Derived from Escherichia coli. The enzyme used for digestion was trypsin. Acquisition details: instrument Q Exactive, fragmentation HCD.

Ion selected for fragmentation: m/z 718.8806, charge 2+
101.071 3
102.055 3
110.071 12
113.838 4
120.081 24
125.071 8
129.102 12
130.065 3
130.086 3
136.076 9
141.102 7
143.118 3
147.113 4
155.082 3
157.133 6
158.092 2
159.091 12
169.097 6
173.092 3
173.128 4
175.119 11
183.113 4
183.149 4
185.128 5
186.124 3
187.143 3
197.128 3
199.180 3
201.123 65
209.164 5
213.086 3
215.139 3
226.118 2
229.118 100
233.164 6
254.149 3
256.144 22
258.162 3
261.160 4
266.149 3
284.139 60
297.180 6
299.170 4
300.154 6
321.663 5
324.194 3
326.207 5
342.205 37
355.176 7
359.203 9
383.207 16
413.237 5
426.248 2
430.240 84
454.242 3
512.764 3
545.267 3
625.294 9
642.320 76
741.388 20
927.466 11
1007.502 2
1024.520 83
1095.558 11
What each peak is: y1 +R = 175.119 | y3 +PS = 359.203 | y4 +A = 430.240 | y5 +D = 545.267 | y6 +P = 642.320 | y6^2+ = 321.663 | y7 +V = 741.388 | y8 +W = 927.466 | y9 +P = 1024.520 | y9^2+ = 512.764 | y10 +A = 1095.558 | b2 +DL = 229.118 | b3 +L = 342.205 | b4 +A = 413.237 | y1-NH3 = 158.092 | y6-NH3 = 625.294 | b3-H2O = 324.194 | a2 = 201.123 | internal AP-CO = 141.102 | internal LA-CO = 157.133 | internal AP = 169.097 | internal LA = 185.128 | internal VP = 197.128 | internal PD = 213.086 | internal PW-CO = 256.144 | internal PW = 284.139 | internal APW = 355.176 | internal PWV = 383.207 | internal APWV = 454.242 | immonium W = 159.091
Best hit: DLLAPWVPDAPSR, confident
Modifications: none; Chemical formula: C66H101N17O19; Theoretical neutral mass: 1435.7460 Da; Precursor mass error: +0.5 ppm; Explained intensity: 80%; Bond coverage: 10 of 12; Source protein: UDP-N-acetylmuramoyl-L-alanyl-D-glutamate--2,6-diaminopimelate ligase (murE, Q8X9Z2); Species: Escherichia coli; Neutral mass: 1435.747 Da